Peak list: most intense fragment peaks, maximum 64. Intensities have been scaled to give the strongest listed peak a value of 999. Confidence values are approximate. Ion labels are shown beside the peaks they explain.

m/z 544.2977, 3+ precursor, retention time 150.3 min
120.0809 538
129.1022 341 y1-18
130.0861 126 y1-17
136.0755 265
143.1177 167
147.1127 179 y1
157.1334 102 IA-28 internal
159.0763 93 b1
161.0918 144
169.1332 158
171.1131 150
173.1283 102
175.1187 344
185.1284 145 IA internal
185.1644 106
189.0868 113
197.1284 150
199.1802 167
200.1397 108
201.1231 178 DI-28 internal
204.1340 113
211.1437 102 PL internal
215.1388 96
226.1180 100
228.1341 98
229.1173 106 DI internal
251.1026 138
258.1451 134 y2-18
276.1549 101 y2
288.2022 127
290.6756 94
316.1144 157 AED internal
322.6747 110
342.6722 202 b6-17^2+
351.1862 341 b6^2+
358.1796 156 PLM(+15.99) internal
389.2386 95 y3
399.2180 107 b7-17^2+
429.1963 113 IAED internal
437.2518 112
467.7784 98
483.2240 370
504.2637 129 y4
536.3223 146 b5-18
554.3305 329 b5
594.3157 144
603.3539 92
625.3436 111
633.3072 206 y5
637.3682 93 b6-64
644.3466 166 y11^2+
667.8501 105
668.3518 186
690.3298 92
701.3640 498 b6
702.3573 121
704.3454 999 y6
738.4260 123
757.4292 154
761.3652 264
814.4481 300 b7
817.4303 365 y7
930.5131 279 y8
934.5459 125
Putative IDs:
- (+57.02)-TGKPLM(+15.99)IIAEDIEK 55%
- TGK(+57.02)PLM(+15.99)IIAEDIEK 20%
- anything else 25%
Precursor neutral mass: 1629.871 Da

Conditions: enzyme=trypsin. Measured on Q Exactive (HCD).